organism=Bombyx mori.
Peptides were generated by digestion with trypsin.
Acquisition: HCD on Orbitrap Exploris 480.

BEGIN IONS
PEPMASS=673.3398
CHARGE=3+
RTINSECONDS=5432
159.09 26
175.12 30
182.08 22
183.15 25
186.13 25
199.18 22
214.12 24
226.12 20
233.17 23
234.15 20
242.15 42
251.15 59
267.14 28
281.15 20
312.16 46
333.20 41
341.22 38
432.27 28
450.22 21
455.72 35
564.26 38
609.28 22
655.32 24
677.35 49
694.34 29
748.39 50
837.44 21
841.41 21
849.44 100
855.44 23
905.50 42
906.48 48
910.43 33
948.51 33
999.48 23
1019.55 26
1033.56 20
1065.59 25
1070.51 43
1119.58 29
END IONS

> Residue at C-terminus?
K, lysine.

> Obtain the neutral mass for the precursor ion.
The calculation (m/z − 1.00728) × 3 returns 2016.998 Da.

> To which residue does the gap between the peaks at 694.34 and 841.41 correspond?
The gap comes to 147.07. The residue that fits is phenylalanine (F), residue mass 147.07.

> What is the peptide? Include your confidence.
LHPMSQFSAAVTALNSESK
Chance of being right: 99%

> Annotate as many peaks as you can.
234.15 (y2), 242.15 (AAV internal), 251.15 (b2), 450.22 (y4), 455.72 (b8-H2O 2+), 564.26 (y5), 677.35 (y6), 694.34 (b6), 748.39 (y7), 841.41 (b7), 849.44 (y8), 910.43 (b8-H2O), 948.51 (y9), 999.48 (b9), 1019.55 (y10), 1070.51 (b10)

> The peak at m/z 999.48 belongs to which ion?
mz=999.48; ion=b9; description=the first 9 residues (LHPMSQFSA), charge 1+

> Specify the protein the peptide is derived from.
Citrate synthase (101737646, A0A8R1WJA5), residues 164 to 182.

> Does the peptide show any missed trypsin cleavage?
None present.